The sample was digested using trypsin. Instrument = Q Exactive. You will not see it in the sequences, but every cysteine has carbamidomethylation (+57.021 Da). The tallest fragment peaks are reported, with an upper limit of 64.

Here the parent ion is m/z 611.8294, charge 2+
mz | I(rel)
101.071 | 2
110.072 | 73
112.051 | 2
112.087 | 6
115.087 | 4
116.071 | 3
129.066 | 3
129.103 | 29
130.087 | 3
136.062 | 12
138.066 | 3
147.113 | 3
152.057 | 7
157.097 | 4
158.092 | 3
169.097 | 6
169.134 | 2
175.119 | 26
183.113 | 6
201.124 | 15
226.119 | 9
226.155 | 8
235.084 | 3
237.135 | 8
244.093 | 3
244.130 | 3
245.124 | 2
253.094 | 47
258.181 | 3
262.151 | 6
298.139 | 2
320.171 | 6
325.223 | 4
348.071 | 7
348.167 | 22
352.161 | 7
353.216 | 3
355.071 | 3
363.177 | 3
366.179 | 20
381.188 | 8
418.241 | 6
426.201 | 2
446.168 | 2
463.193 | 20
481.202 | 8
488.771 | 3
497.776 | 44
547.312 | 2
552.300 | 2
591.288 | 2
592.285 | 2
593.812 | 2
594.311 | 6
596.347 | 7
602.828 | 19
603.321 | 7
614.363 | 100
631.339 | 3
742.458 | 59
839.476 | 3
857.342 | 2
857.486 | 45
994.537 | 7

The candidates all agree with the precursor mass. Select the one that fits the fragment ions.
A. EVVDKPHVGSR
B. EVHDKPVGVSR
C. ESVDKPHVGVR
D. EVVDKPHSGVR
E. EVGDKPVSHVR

The answer is B. b and y ions that find a matching peak: 6 for A, 11 for B, 2 for C, 5 for D and 4 for E.

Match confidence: confident
Peak identities: y6 = 614.36, imm. H = 110.07, y7 = 742.46, internal HD = 253.09, y8 = 857.49, y9^2 = 497.78, internal VG-28 = 129.10, y1 = 175.12, b3-18 = 348.17, b3 = 366.18, b4-18 = 463.19, precursor-18^2 = 602.83, a2 = 201.12, internal HDK = 381.19, b4 = 481.20, internal VH = 237.14, internal KP = 226.16, y6-18 = 596.35, precursor-17^2 = 603.32, y9 = 994.54, internal VHD = 352.16, imm. R-17 = 112.09, y2 = 262.15, y4 = 418.24, internal KPV = 325.22, internal VG = 157.10, y1-17 = 158.09, y9-18^2 = 488.77, internal PVGV = 353.22, internal DK = 244.13, y8-18 = 839.48, y2-17 = 245.12, y10^2 = 547.31, b5-18 = 591.29